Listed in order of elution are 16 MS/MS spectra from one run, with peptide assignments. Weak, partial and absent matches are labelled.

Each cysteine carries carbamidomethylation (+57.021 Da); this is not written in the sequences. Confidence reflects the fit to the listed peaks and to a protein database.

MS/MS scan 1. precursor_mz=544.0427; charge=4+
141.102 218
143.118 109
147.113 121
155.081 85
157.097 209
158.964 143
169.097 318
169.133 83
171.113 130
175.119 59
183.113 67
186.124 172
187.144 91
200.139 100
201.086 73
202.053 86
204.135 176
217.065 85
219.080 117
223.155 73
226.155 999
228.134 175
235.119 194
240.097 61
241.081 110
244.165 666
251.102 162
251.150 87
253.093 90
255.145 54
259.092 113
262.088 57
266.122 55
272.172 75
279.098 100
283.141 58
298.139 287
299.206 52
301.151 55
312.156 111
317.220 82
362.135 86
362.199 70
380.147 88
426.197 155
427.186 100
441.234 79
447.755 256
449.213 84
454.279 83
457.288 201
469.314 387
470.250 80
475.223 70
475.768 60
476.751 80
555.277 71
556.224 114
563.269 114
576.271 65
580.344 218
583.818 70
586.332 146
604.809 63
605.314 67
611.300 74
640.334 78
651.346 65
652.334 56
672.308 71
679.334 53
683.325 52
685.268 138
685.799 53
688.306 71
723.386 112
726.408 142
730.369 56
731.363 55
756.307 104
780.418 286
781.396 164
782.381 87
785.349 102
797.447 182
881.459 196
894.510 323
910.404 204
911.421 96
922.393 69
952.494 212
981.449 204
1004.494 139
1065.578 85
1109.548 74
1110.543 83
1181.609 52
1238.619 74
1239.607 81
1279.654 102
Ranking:
  VAKPKPAEEEEAPAEQPKPK, 99%
Calculated monoisotopic mass: 2172.1426 Da
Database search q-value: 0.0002
Assigned peaks: y2-H2O (226.155); y2 (244.165); y4 (469.314); y8 (894.510); internal PAE (298.139); y7-NH3 (780.418); y8(2+) (447.755); b3-H2O(2+) (141.102); y5-NH3 (580.344); y7 (797.447); internal PAEQ (426.197); y6 (726.408); internal PAEEEE (685.268); b2 (171.113); y1 (147.113); internal PAEEE (556.224); a2 (143.118); b12 (1279.654); b12(2+) (640.334); b11(2+) isotope (605.314); internal PAEQPK (651.346); b11(2+) (604.809); b9(2+) (475.768); b3 (299.206)

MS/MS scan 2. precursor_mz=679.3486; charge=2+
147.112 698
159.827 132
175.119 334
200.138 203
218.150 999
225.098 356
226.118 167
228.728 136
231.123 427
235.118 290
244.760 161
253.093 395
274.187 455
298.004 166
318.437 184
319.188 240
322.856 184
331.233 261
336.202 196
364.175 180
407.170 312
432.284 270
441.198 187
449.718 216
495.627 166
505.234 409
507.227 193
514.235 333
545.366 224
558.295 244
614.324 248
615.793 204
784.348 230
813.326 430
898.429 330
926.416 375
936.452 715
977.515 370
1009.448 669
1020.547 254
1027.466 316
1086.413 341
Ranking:
  KDHGSCQITIAK, 99%
Calculated monoisotopic mass: 1356.6820 Da
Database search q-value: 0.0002
Assigned peaks: y2 (218.150); y1 (147.112); b9-H2O (1009.448); b7 (813.326); b9-H2O(2+) (505.234); internal DH (253.093); b8 (926.416); y9 (977.515); internal DH-CO (225.098); b9(2+) (514.235); b9 (1027.466); b7(2+) (407.170); y4 (432.284); y3 (331.233); y5 (545.366); y2-H2O (200.138); b5-H2O (507.227); b2-H2O (226.118)

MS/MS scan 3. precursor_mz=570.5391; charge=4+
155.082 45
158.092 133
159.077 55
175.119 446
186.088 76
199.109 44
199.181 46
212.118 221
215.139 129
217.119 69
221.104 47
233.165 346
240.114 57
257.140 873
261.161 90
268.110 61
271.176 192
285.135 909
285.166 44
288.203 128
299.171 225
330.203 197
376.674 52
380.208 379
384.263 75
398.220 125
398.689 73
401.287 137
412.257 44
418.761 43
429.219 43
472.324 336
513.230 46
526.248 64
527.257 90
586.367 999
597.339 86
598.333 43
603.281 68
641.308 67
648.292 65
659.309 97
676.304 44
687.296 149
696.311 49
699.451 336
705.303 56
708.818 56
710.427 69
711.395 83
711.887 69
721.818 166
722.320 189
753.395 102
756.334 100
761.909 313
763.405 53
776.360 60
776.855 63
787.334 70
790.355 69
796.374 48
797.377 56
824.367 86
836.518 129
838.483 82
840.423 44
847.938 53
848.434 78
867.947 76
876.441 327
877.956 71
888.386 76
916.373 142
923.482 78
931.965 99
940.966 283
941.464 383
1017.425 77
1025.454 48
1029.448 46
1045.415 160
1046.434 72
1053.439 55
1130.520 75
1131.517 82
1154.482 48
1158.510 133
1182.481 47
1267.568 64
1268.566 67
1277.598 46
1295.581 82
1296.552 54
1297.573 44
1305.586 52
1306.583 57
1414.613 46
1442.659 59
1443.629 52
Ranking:
  HFIEGGDTGNREEHINALIR as its M+1 isotope, 99%
Calculated monoisotopic mass: 2277.1250 Da
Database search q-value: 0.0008
Assigned peaks: y5 (586.367); b2 (285.135); a2 (257.140); y1 (175.119); y17(2+) isotope (941.464); b3-H2O (380.208); internal FI-CO (233.165); y6 (699.451); y4 (472.324); y16(2+) (876.441); y13(2+) (761.909); y17(2+) (940.966); internal INA (299.171); y2-NH3 (271.176); b13(2+) isotope (722.320); b13(2+) (721.818); y3 (401.287); y1-NH3 (158.092); y7 (836.518); y2 (288.203); b3 (398.220); y13-NH3(2+) (753.395); b7 (756.334); y17-H2O(2+) (931.965); internal FI (261.161); b4 (527.257); b12-H2O (1295.581); y15(2+) isotope (848.434); internal NA (186.088); y3-NH3 (384.263); b14(2+) (790.355); b6 (641.308); b12-H2O(2+) (648.292); internal TG (159.077); b12-NH3 (1296.552); y15(2+) (847.938); internal INAL (412.257); y7(2+) (418.761); internal TGNR (429.219)

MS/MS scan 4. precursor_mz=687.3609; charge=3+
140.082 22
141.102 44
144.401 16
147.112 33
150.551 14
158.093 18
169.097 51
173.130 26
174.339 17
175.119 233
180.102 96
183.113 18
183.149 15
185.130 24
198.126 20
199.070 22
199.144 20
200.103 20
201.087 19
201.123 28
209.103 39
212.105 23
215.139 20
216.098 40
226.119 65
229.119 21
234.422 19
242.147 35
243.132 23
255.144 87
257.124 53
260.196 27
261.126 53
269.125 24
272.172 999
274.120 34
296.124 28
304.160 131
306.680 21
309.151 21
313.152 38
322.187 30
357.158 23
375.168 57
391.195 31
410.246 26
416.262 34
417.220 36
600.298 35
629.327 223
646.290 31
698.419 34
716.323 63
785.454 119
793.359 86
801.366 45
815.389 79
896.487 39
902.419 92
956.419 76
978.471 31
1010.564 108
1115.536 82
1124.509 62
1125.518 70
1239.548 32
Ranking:
  NTGKDAEVYAPQSGPNGLIK as its M+1 isotope, 90%
Calculated monoisotopic mass: 2058.0382 Da
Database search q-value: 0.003
Assigned peaks: y8 (785.454); y10 (1010.564); b8 (815.389); b7 (716.323); b2 (216.098); y9-NH3 (896.487); y7 (698.419); y1 (147.112); y2 (260.196); b2-NH3 (199.070)

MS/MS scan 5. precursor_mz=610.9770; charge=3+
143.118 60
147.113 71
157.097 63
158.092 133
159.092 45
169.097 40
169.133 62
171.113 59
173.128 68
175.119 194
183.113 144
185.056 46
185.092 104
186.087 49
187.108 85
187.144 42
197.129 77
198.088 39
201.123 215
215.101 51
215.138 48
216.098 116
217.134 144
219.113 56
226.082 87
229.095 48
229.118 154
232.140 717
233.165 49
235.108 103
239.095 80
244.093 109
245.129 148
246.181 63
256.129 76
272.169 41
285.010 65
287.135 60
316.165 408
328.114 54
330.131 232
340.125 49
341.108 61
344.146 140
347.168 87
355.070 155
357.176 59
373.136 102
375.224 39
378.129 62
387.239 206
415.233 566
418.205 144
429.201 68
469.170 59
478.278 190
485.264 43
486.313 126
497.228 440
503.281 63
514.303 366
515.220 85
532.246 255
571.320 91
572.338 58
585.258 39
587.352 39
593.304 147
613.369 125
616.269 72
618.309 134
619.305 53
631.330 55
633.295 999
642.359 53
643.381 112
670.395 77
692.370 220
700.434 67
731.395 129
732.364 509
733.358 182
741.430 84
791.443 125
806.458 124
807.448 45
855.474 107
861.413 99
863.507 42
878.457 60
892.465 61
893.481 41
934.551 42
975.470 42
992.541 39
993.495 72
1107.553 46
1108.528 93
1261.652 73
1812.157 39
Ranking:
  VPFAVVGANNEVTNADGR as its M+1 isotope, 99%
Calculated monoisotopic mass: 1828.9068 Da
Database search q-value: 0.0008
Assigned peaks: y6 (633.295); y2 (232.140); b4 (415.233); y7 (732.364); internal PFA (316.165); b5 (514.303); y5 (532.246); a4 (387.239); y1 (175.119); y4 (418.205); y1-NH3 (158.092); b6 (613.369); internal ADG (244.093); b9 (855.474); y8 (861.413); internal PFAVVG (571.320); y3 (347.168); y5-NH3 (515.220); b8 (741.430); b2 (197.129); b7 (670.395); y6-NH3 (616.269); a2 (169.133); internal TNA (287.135)

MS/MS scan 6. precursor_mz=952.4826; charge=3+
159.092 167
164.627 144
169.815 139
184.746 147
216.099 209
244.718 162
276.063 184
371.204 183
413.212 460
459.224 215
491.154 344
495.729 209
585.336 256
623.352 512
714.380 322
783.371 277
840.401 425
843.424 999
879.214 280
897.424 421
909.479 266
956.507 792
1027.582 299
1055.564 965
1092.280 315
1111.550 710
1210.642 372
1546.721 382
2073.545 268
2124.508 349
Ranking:
  RVDTLEELVSQCDVVTINCPLHEK as its M+1 isotope, 85%
  RVDTLEELVSQ[Deamidated]CDVVTINCPLHEK, 5%
Calculated monoisotopic mass: 2853.4001 Da
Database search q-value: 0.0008
Assigned peaks for the first candidate: b7 (843.424); b9 (1055.564); b8 (956.507); y9 (1111.550); y5 (623.352); y3 (413.212); y7 (897.424); y10 (1210.642); internal SQCD (491.154); b6 (714.380); a9 (1027.582); y6 (783.371); b5 (585.336); internal SQ (216.099); internal CD (276.063); b3 (371.204)

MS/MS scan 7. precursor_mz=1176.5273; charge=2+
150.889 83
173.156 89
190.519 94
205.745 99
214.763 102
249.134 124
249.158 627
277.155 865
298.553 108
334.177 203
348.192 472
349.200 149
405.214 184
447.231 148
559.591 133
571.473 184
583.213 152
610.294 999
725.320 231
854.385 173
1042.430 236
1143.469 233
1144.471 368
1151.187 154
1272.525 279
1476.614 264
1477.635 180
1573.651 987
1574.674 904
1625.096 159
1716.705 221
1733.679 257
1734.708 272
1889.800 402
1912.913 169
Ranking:
  YLAIGVCPGFETGMEDYSGAGR as its M+2 isotope, 99%
Calculated monoisotopic mass: 2349.0406 Da
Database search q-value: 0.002
Assigned peaks: y6 (610.294); y15 (1573.651); b2 (277.155); a2 (249.158); b3 (348.192); y18 (1889.800); y11 isotope (1144.471); y12 (1272.525); y14 (1476.614); y16 (1733.679); y10 (1042.430); y11 (1143.469); y7 (725.320); y5 (447.231)

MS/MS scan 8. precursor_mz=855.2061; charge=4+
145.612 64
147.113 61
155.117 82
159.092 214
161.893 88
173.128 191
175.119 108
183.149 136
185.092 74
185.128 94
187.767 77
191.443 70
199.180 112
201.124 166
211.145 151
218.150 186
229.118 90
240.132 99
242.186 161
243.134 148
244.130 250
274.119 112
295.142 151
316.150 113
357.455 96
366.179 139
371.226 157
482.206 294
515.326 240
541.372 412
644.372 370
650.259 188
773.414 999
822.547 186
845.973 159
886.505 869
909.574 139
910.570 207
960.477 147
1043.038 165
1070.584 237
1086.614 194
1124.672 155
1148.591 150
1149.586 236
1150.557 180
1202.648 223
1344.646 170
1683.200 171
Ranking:
  LKEMGLPEDHPLKEGELVSLDSLIEEVQLR as its M+1 isotope, 90%
Calculated monoisotopic mass: 3415.7909 Da
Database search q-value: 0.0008
Assigned peaks: y6 (773.414); y7 (886.505); y5 (644.372); y4 (515.326); y21(2+) (1202.648); y9 (1086.614); b10 (1150.557); b19-H2O(2+) (1043.038); b2 (242.186); b3 (371.226); internal SLD (316.150); y1 (175.119)

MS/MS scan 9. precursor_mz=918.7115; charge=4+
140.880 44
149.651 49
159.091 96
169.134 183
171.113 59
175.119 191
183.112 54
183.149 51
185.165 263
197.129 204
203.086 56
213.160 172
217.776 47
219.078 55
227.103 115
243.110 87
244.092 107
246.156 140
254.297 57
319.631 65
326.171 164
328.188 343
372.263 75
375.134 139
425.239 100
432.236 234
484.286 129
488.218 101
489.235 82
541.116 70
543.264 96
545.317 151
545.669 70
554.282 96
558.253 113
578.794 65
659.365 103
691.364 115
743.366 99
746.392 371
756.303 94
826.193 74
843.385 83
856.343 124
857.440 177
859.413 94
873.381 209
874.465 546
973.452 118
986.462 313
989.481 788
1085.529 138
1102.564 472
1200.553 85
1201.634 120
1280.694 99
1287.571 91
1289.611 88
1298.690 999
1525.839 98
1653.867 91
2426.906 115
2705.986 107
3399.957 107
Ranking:
  VLDMQDGNIVAMTETGDVKQNLPVIDQSNLWAR as its M+1 isotope, 99%
Calculated monoisotopic mass: 3669.8131 Da
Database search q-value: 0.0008
Assigned peaks: y11 (1298.690); y8 (989.481); y7 (874.465); y9 (1102.564); y6 (746.392); b3 (328.188); b9 (986.462); a2 (185.165); y3 (432.236); b8 (873.381); internal PV (197.129); y1 (175.119); internal PV-CO (169.134); b2 (213.160); y4 (545.317); y2 (246.156); internal DMQ (375.134); b10 (1085.529); internal KQNL (484.286); b8-NH3 (856.343); y10 (1201.634); internal QD (244.092); y5 (659.365); internal LDMQ (488.218); internal PVID (425.239); y11-H2O (1280.694); immonium W (159.091); y14 (1653.867); internal QN (243.110); internal VA (171.113); internal AM (203.086)

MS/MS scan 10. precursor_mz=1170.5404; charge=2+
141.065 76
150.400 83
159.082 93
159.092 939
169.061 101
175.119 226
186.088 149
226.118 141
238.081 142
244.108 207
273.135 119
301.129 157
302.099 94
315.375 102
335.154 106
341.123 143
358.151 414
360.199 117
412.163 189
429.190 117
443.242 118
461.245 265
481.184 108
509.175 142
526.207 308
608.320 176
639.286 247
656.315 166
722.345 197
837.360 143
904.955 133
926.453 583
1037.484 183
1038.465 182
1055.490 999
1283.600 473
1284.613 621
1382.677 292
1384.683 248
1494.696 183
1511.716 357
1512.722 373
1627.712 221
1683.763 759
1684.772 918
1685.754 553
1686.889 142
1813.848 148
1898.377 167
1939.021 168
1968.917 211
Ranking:
  ANWGNIGDEVIDEGFNFTNAR as its M+1 isotope, 99%
Calculated monoisotopic mass: 2338.0614 Da
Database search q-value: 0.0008
Assigned peaks: y9 (1055.490); immonium W (159.092); y15 isotope (1684.772); y15 (1683.763); y11 isotope (1284.613); y8 (926.453); y11 (1283.600); internal NWG (358.151); y13 isotope (1512.722); y13 (1511.716); b5-NH3 (526.207); y12 (1382.677); y4 (461.245); b6-NH3 (639.286); y1 (175.119); internal WG (244.108); b4-NH3 (412.163); y9-H2O (1037.484); y13-NH3 (1494.696); b10-H2O (1038.465); y5 (608.320); b6 (656.315); internal NW (301.129); b2 (186.088); internal NW-CO (273.135); y4-H2O (443.242); y3 (360.199); b4 (429.190); b2-NH3 (169.061); internal GDE (302.099)

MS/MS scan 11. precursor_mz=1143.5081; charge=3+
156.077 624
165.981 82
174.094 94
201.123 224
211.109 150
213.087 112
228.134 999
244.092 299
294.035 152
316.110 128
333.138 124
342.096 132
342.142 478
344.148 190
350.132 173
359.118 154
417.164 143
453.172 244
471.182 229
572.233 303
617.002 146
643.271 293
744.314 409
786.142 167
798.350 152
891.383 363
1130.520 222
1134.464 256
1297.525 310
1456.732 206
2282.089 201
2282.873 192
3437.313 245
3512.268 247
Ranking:
  VQVTEEGLKELDDLMDQDAYNEFTATEGEH as its M+2 isotope, 60%
  VQVTEEGLKELDDLMDQ[Deamidated]DAYNEFTATEGEH as its M+1 isotope, 30%
Assigned peaks for the first candidate: b2 (228.134); y1 (156.077); y3 (342.142); y7 (744.314); y8 (891.383); y11 (1297.525); y5 (572.233); internal DQ (244.092); y6 (643.271); y10 (1134.464); y4-H2O (453.172); y4 (471.182); internal VT (201.123); b13 (1456.732); internal DAY (350.132); internal DQD (359.118); b2-NH3 (211.109); internal TEEG (417.164)

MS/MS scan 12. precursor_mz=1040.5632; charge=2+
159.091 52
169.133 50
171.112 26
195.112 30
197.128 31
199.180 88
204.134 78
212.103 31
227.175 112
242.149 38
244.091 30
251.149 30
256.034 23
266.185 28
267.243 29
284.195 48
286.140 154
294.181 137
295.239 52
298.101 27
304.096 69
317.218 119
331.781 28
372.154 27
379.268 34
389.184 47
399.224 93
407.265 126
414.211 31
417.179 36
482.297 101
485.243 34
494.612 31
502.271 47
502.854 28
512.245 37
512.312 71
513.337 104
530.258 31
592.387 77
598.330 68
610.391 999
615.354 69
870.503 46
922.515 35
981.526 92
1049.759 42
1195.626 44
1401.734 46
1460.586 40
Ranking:
  LLMDGLLQDVGAAGDPPVLGK as its M+1 isotope, 90%
Calculated monoisotopic mass: 2078.1082 Da
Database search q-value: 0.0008
Assigned peaks: y6 (610.391); internal DGL (286.140); internal PPV (294.181); internal PPVL (407.265); y3 (317.218); b2 (227.175); y5 (513.337); internal DGLL (399.224); y11 (981.526); a2 (199.180); y2 (204.134); internal MDG (304.096); y13(2+) (598.330); internal PV-CO (169.133); internal GLL (284.195); a5 (502.271); y13 (1195.626); internal LQ (242.149); b5-H2O (512.245); internal LMDG (417.179); internal PV (197.128); b5 (530.258); internal PP (195.112); internal QD (244.091); internal GL (171.112)

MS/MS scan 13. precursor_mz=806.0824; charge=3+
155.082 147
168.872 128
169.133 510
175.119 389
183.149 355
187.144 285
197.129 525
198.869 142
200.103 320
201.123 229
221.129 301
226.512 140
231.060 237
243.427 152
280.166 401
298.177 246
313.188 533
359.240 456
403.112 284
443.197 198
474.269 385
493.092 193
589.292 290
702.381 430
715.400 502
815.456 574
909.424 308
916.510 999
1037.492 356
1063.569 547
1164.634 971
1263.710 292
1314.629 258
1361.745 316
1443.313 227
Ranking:
  QAILVDDGDQPVTFTLIDDLAR as its M+1 isotope, 95%
Calculated monoisotopic mass: 2414.2329 Da
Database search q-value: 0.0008
Assigned peaks: y8 (916.510); y10 (1164.634); y7 (815.456); y9 (1063.569); b3 (313.188); internal PV (197.129); internal PV-CO (169.133); y3 (359.240); y6 (702.381); internal PVT-H2O (280.166); y1 (175.119); y4 (474.269); b10-H2O (1037.492); b2 (200.103); b9-H2O (909.424); y11 (1263.710); y5 (589.292); internal DDGD (403.112); internal PVT (298.177); internal DD (231.060); internal VT (201.123)

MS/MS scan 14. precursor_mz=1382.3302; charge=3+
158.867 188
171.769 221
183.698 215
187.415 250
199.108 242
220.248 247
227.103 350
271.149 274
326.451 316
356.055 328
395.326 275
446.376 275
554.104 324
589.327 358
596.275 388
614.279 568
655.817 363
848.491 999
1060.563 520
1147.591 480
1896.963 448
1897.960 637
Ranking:
  ADPTSAAPEIEAAEECEQYLAPLPELEASPDPASGLYIK as its M+2 isotope, 60%
  something else, 40%
Assigned peaks: y8 (848.491); y18 isotope (1897.960); b7 (614.279); y10 (1060.563); y11 (1147.591); y18 (1896.963); b7-H2O (596.275); internal PE (227.103); internal PT (199.108)

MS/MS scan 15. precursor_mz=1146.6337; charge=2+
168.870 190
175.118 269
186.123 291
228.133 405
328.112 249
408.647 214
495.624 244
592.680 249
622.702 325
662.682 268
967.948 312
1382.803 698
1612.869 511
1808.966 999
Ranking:
  VQAGKPVDDWIETLLPLLER, 90%
Calculated monoisotopic mass: 2291.2525 Da
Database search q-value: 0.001
Assigned peaks: y15 (1808.966); y11 (1382.803); y13 (1612.869); b2 (228.133); internal GK (186.123); y1 (175.118)

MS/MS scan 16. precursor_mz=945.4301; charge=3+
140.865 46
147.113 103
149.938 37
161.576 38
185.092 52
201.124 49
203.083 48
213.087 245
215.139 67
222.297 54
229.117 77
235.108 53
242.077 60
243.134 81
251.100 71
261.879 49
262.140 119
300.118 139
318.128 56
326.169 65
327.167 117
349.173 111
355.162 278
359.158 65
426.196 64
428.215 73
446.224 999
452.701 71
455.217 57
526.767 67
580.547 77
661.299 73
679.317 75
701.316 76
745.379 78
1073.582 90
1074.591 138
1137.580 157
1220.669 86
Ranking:
  FGLETMVADLEDYDFDNLDAIPSDK as its M+1 isotope, 90%
Calculated monoisotopic mass: 2832.2688 Da
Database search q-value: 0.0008
Assigned peaks: y4 (446.224); internal PSD (300.118); y2 (262.140); y3 (349.173); y1 (147.113); y7 (745.379); b6 (679.317); b6-H2O (661.299); y4-H2O (428.215)

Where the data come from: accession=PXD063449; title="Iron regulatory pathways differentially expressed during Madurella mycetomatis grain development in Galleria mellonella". The specimen is from Madurella mycetomatis. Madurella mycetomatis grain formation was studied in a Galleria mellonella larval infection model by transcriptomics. Sample conditions: strain: MM55; material: mycelia; treatment: iron limitation; time: 7 days; medium: iron-deplete yeast nitrogen base with glucose and glutamine, pH 6.5; extract: SDS lysate, FASP tryptic digest. Protease for the digest: trypsin. Acquired on Q Exactive with HCD.